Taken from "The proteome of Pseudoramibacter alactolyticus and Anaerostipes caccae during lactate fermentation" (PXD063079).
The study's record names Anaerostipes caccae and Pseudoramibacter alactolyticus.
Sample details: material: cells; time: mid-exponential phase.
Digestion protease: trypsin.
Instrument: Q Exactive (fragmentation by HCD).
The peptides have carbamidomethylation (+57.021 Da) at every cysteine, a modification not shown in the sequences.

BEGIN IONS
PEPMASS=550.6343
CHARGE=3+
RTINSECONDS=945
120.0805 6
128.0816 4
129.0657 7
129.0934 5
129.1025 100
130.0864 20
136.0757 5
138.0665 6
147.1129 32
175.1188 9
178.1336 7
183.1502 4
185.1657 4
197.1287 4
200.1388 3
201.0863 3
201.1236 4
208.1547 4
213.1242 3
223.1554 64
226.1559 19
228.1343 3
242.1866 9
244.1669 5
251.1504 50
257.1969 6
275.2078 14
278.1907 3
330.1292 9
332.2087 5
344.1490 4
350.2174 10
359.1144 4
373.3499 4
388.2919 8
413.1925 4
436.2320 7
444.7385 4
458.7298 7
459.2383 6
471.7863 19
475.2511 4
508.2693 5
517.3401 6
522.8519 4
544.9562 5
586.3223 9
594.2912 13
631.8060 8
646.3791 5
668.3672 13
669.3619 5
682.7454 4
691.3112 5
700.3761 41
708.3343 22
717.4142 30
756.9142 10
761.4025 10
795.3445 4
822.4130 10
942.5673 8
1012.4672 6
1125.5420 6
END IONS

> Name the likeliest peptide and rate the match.
HIVEDNPKAEELKK
Certainty: almost certain, 99%

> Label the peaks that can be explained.
* 147.1129 = y1 +K
* 275.2078 = y2 +K
* 388.2919 = y3 +L
* 517.3401 = y4 +E
* 646.3791 = y5 +E
* 717.4142 = y6 +A
* 942.5673 = y8 +PK
* 471.7863 = y8²⁺
* 586.3223 = y10²⁺ +DN
* 700.3761 = y12²⁺ +VE
* 756.9142 = y13²⁺ +I
* 251.1504 = b2 +HI
* 350.2174 = b3 +V
* 594.2912 = b5 +ED
* 708.3343 = b6 +N
* 631.8060 = b11²⁺
* 129.1025 = y1-H2O
* 130.0864 = y1-NH3
* 257.1969 = y2-H2O
* 332.2087 = b3-H2O
* 691.3112 = b6-NH3
* 458.7298 = b8-NH3²⁺
* 223.1554 = a2
* 544.9562 = precursor-NH3³⁺
* 200.1388 = KA internal
* 201.0863 = AE internal
* 226.1559 = PK internal
* 242.1866 = LK internal
* 330.1292 = AEE internal
* 344.1490 = VED internal
* 668.3672 = PKAEEL internal

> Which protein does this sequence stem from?
Transcriptional regulator, Spx/MgsR family (ANACAC_01156, B0MC65, Anaerostipes caccae), residues 30 to 43.

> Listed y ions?
y1, y2, y3, y4, y5, y6, y8, y10, y12 and y13.

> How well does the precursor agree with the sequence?
m/z calculated: 550.6334. Resulting error: +1.6 ppm.

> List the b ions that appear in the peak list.
b2, b3, b5, b6 and b11.